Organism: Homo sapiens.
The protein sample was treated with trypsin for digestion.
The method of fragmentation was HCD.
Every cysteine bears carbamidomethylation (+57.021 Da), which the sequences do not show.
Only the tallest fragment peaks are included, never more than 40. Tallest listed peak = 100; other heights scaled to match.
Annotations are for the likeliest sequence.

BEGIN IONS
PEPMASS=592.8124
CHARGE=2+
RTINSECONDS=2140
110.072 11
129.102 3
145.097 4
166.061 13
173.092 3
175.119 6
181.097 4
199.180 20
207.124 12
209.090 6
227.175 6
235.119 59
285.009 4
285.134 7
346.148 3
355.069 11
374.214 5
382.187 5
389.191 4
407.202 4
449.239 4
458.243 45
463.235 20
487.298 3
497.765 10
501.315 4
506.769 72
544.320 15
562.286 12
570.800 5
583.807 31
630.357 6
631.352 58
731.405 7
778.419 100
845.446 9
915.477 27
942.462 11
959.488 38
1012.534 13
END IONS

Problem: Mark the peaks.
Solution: 175.119 y1 +R, 374.214 y4 +AAG, 487.298 y5 +L, 544.320 y6 +G, 631.352 y7 +S, 778.419 y8 +F, 915.477 y9 +H, 458.243 y9++, 1012.534 y10 +P, 506.769 y10++, 173.092 b2 +AT, 407.202 b4 +PH, 449.239 y9-H2O++, 497.765 y10-H2O++, 389.191 b4-H2O, 145.097 a2, 583.807 precursor-H2O++, 207.124 internal PH-CO, 235.119 internal PH, 285.134 internal HF, 382.187 internal PHF, 110.072 immonium H

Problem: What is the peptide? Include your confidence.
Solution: ATPHFSGLAAGR, 99%